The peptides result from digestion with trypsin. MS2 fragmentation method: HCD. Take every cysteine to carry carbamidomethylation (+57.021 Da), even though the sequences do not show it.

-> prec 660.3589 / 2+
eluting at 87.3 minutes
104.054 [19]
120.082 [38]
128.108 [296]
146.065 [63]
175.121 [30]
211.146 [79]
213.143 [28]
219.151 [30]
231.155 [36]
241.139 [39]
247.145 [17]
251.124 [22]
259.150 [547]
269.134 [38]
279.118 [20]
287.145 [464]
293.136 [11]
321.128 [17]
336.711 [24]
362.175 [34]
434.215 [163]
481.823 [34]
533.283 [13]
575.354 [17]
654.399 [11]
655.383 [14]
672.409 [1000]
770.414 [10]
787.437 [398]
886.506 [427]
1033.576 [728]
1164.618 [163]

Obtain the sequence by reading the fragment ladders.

Precursor: m/z 660.3589; charge: 2+; neutral mass: 1318.703 Da.

y ions, from the C-terminus, starting at water plus a proton (19.018):
y1 175.121: +156.103 = R
y ion 575.354: +400.233 = a gap, not read here
y ion 672.409: +97.055 = P
y ion 787.437: +115.028 = D
y ion 886.506: +99.069 = V
y ion 1033.576: +147.070 = F
y ion 1164.618: +131.042 = M
Step from the last y ion to MH+: 155.09 = L/I with the terminal +42.01

In the b series, reading runs from the N-terminus and begins at a proton (1.007):
b ion 287.145: +286.138 = a gap, not read here
b ion 434.215: +147.070 = F
b ion 533.283: +99.068 = V

That gives (ac)-LMFVDP[gap 400.233]R; these steps do not settle the rest. Leu and Ile weigh the same, so both are written L.

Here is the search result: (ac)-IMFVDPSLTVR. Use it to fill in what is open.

- SLTV: calculated 400.232, observed 400.233
The whole peptide comes to 1318.696 Da, against 1318.703 measured.

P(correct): 99%
Explained peaks: {"175.121": "y1", "575.354": "y5", "672.409": "y6", "336.711": "y6++", "787.437": "y7", "886.506": "y8", "1033.576": "y9", "1164.618": "y10", "287.145": "b2", "434.215": "b3", "533.283": "b4", "654.399": "y6-H2O", "655.383": "y6-NH3", "770.414": "y7-NH3", "269.134": "b2-H2O", "128.108": "a1", "259.150": "a2", "219.151": "internal-FV-CO", "247.145": "internal-FV", "251.124": "internal-MF-CO", "279.118": "internal-MF", "362.175": "internal-FVD", "104.054": "immonium M", "120.082": "immonium F"}